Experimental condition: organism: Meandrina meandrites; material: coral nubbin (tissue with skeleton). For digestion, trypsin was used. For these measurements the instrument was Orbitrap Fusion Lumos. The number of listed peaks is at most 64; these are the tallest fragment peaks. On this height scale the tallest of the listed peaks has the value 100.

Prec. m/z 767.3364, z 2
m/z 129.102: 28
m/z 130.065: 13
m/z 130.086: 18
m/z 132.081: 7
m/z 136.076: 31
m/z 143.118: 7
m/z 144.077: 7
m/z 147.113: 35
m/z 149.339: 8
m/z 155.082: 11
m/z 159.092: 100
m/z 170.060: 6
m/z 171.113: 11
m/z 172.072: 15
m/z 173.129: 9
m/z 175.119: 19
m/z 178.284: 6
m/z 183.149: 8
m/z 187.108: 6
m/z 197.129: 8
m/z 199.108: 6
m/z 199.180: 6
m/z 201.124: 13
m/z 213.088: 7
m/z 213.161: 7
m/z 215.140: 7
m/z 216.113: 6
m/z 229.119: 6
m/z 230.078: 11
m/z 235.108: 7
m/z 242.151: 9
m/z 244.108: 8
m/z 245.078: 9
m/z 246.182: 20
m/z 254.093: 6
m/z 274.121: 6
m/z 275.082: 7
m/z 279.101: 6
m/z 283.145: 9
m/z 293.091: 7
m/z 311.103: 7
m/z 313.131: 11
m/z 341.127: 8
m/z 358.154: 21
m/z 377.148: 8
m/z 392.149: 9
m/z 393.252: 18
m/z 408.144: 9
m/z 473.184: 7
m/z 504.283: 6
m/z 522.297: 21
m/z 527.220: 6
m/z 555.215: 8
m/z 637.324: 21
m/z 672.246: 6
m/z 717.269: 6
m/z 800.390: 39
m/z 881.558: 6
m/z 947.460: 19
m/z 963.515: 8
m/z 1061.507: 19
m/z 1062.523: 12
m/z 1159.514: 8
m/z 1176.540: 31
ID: NGWDNFYDEFVK 99%
Modified residues: none; Formula: C72H92N16O22; Monoisotopic mass: 1532.6572 Da; Share of listed intensity explained: 65%; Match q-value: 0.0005; Order taken from the database: N1-G2
What each peak is:
- 129.10: y(1)-H2O
- 130.09: y(1)-NH3
- 136.08: Imm-Y
- 144.08: a(2)
- 147.11: y(1)
- 159.09: Imm-W
- 172.07: b(2)
- 230.08: internal DN
- 245.08: internal DE
- 246.18: y(2)
- 279.10: internal YD
- 341.13: b(3)-NH3
- 358.15: b(3)
- 377.15: internal DNF
- 392.15: internal DEF
- 393.25: y(3)
- 408.14: internal YDE
- 473.18: b(4)
- 504.28: y(4)-H2O
- 522.30: y(4)
- 555.22: internal FYDE
- 637.32: y(5)
- 717.27: b(6)-NH3
- 800.39: y(6)
- 947.46: y(7)
- 1061.51: y(8)
- 1159.51: y(9)-NH3
- 1176.54: y(9)